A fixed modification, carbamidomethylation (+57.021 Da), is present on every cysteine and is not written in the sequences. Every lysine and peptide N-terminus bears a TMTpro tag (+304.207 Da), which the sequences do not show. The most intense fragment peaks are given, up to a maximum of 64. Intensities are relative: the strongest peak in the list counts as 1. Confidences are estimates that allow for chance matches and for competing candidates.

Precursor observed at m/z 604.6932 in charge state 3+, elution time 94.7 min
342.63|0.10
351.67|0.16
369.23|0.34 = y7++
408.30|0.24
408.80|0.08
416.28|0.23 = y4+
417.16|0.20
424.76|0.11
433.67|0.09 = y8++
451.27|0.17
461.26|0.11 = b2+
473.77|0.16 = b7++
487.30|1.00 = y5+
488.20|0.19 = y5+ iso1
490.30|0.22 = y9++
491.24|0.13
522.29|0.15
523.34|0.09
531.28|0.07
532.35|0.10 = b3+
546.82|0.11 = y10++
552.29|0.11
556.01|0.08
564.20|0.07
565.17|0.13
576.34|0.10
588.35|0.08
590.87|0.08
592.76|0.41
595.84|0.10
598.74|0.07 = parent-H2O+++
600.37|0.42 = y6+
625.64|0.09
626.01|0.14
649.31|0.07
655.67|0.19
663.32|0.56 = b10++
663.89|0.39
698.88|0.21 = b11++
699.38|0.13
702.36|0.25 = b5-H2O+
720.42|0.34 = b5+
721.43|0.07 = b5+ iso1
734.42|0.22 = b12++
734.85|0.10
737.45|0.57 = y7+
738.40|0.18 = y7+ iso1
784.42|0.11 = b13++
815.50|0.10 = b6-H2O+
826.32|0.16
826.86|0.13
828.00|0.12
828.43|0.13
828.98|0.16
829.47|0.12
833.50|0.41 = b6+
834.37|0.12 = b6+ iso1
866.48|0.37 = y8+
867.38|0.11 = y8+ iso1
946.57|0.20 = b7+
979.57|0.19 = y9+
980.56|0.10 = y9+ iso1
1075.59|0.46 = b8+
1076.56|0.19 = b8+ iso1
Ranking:
1. GVASTLLEHIAAVAR 99%
Mods: only the fixed ones | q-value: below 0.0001 | Order not fixed by the main ion series: G1-V2, S4-T5, A14-R15

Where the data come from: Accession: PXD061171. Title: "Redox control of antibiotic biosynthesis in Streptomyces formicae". Species of origin: Streptomyces formicae. Sample details: material: whole-cell biomass; medium: SFM agar; time: 5 days growth. The protein sample was treated with trypsin for digestion. How were the spectra acquired? On Orbitrap Eclipse, using CID. Fragment tolerance: 0.5 m/z.